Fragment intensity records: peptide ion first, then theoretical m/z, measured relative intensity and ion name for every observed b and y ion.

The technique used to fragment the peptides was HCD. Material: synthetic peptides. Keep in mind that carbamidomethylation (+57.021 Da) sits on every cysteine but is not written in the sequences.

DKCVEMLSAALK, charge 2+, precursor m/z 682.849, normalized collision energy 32
picco 147.113: 646 <y1>
picco 244.129: 212 <b2>
picco 260.197: 475 <y2>
picco 404.160: 511 <b3>
picco 489.303: 187 <y5>
picco 503.228: 157 <b4>
picco 733.428: 207 <y7>
picco 862.470: 908 <y8>
picco 961.539: 722 <y9>
picco 1121.569: 1000 <y10>

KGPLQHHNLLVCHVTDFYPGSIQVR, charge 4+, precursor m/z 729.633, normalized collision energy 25
picco 175.119: 24 <y1>
picco 186.124: 9 <b2>
picco 274.187: 10 <y2>
picco 378.722: 807 <y7^2>
picco 399.722: 30 <b7^2>
picco 402.246: 41 <y3>
picco 456.744: 60 <b8^2>
picco 460.253: 78 <y8^2>
picco 512.273: 95 <b13^3>
picco 513.286: 74 <b9^2>
picco 515.330: 23 <y4>
picco 545.296: 117 <b14^3>
picco 569.828: 32 <b10^2>
picco 578.979: 98 <b15^3>
picco 602.362: 48 <y5>
picco 617.321: 472 <b16^3>
picco 619.362: 12 <b11^2>
picco 659.383: 145 <y6>
picco 661.378: 55 <b6>
picco 666.344: 362 <b17^3>
picco 691.359: 18 <y12^2>
picco 699.377: 58 <b12^2>
picco 706.698: 16 <y18^3>
picco 720.698: 180 <b18^3>
picco 752.385: 34 <y19^3>
picco 753.049: 16 <b19^3>
picco 756.436: 1000 <y7>
picco 767.907: 74 <b13^2>
picco 817.441: 46 <b14^2>
picco 910.803: 22 <y23^3>
picco 919.500: 84 <y8>
picco 925.478: 97 <b16^2>
picco 929.810: 41 <y24^3>
picco 945.980: 25 <y16^2>
picco 999.012: 310 <b17^2>
picco 1002.522: 33 <y17^2>
picco 1059.544: 33 <y18^2>
picco 1066.568: 73 <y9>
picco 1080.544: 288 <b18^2>
picco 1181.595: 30 <y10>
picco 1282.643: 90 <y11>

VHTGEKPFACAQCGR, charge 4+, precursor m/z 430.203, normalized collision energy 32
picco 175.119: 167 <y1>
picco 196.589: 31 <y3^2>
picco 232.140: 370 <y2>
picco 237.135: 659 <b2>
picco 260.618: 15 <y4^2>
picco 296.137: 22 <y5^2>
picco 323.171: 12 <b9^3>
picco 338.182: 112 <b3>
picco 376.152: 17 <y6^2>
picco 392.171: 1000 <y3>
picco 395.204: 16 <b4>
picco 448.735: 138 <b8^2>
picco 484.253: 253 <b9^2>
picco 515.231: 15 <b14^3>
picco 520.230: 235 <y4>
picco 524.246: 97 <b5>
picco 564.269: 119 <b10^2>
picco 591.267: 94 <y5>
picco 599.787: 39 <b11^2>
picco 652.341: 37 <b6>
picco 749.394: 20 <b7>
picco 896.462: 17 <b8>
picco 967.500: 27 <b9>

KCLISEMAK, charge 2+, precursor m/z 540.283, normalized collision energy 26
picco 147.113: 348 <y1>
picco 218.150: 144 <y2>
picco 289.133: 129 <b2>
picco 349.190: 124 <y3>
picco 478.233: 60 <y4>
picco 565.265: 251 <y5>
picco 678.349: 298 <y6>
picco 731.376: 157 <b6>
picco 791.433: 484 <y7>
picco 862.416: 111 <b7>
picco 933.453: 216 <b8>
picco 951.464: 1000 <y8>

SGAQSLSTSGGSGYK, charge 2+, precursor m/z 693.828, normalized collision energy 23
picco 145.061: 47 <b2>
picco 147.113: 67 <y1>
picco 216.098: 174 <b3>
picco 344.156: 330 <b4>
picco 367.198: 54 <y3>
picco 431.188: 164 <b5>
picco 454.230: 38 <y4>
picco 511.251: 43 <y5>
picco 544.273: 234 <b6>
picco 568.273: 131 <y6>
picco 586.283: 218 <y12^2>
picco 621.802: 58 <y13^2>
picco 631.305: 101 <b7>
picco 650.312: 43 <y14^2>
picco 655.305: 219 <y7>
picco 756.352: 332 <y8>
picco 843.384: 1000 <y9>
picco 956.468: 315 <y10>
picco 1043.500: 596 <y11>

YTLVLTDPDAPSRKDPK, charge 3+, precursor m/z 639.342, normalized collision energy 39
picco 147.113: 160 <y1>
picco 244.166: 1000 <y2>
picco 265.118: 194 <b2>
picco 359.193: 8 <y3>
picco 378.202: 59 <b3>
picco 414.240: 9 <y7^2>
picco 449.759: 40 <y8^2>
picco 477.271: 22 <b4>
picco 487.287: 6 <y4>
picco 507.272: 9 <y9^2>
picco 555.799: 134 <y10^2>
picco 613.312: 15 <y11^2>
picco 643.389: 5 <y5>
picco 663.836: 25 <y12^2>
picco 720.378: 23 <y13^2>
picco 730.421: 7 <y6>
picco 769.912: 10 <y14^2>
picco 826.454: 5 <y15^2>
picco 827.473: 104 <y7>
picco 885.457: 7 <b16^2>
picco 898.510: 154 <y8>
picco 1013.537: 31 <y9>
picco 1110.590: 166 <y10>
picco 1225.617: 24 <y11>
picco 1326.665: 22 <y12>
picco 1439.749: 8 <y13>

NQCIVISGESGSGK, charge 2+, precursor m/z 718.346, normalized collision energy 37
picco 147.113: 699 <y1>
picco 204.134: 232 <y2>
picco 243.109: 876 <b2>
picco 291.166: 211 <y3>
picco 348.188: 281 <y4>
picco 403.139: 712 <b3>
picco 435.220: 548 <y5>
picco 564.262: 124 <y6>
picco 621.284: 561 <y7>
picco 708.316: 1000 <y8>
picco 821.400: 787 <y9>
picco 920.468: 710 <y10>
picco 1033.552: 211 <y11>
picco 1193.583: 159 <y12>